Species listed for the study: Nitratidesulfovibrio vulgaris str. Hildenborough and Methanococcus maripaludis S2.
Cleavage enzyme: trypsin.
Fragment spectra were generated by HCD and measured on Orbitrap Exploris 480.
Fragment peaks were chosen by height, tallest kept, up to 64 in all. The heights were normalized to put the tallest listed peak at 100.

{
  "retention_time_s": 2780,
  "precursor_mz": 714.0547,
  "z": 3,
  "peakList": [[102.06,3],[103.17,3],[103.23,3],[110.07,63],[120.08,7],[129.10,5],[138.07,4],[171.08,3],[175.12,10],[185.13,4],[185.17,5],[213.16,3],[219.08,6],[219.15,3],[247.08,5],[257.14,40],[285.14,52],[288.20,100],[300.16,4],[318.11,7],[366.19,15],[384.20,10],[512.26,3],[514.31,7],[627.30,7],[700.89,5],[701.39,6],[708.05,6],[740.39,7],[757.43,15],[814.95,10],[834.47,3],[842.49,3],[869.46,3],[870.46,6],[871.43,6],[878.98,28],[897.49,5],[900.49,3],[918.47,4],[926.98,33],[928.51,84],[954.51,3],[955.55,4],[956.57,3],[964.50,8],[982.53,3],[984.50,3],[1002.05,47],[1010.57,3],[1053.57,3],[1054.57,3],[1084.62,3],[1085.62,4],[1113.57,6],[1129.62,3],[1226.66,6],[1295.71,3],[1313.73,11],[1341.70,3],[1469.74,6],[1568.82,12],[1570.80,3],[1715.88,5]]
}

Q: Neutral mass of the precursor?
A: 2139.142 Da [(m/z − 1.00728) × 3].

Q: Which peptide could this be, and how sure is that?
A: HFVQDLMLELGRVQADLR, 99%

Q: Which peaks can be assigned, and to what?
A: imm. E at 102.06, imm. H at 110.07, imm. F at 120.08, y1 at 175.12, a2 at 257.14, b2 at 285.14, y2 at 288.20, internal ELG at 300.16, b3-H2O at 366.19, b3 at 384.20, b4 at 512.26, y9^2 at 514.31, b5 at 627.30, y12^2 at 700.89, y6 at 701.39, p-H2O^3 at 708.05, y13^2 at 757.43, y14^2 at 814.95, b15^2 at 869.46, y15-NH3^2 at 870.46, y15^2 at 878.98, y8-NH3 at 897.49, b16-NH3^2 at 918.47, b16^2 at 926.98, y16^2 at 928.51, b8 at 984.50, y17^2 at 1002.05, y9-NH3 at 1010.57

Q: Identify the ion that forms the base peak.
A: The signal at m/z 288.20 is annotated y2: the last 2 residues (LR), charge 1+.

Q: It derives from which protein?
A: Glycosyltransferase (DVU_1891, Q72AU9, Nitratidesulfovibrio vulgaris), residues 46 to 63.

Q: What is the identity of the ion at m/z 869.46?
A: The peak at m/z 869.46 belongs to b15^2, i.e. the first 15 residues (HFVQDLMLELGRVQA), charge 2+.

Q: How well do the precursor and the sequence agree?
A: m/z (calc) = 714.0492; error = +7.6 ppm.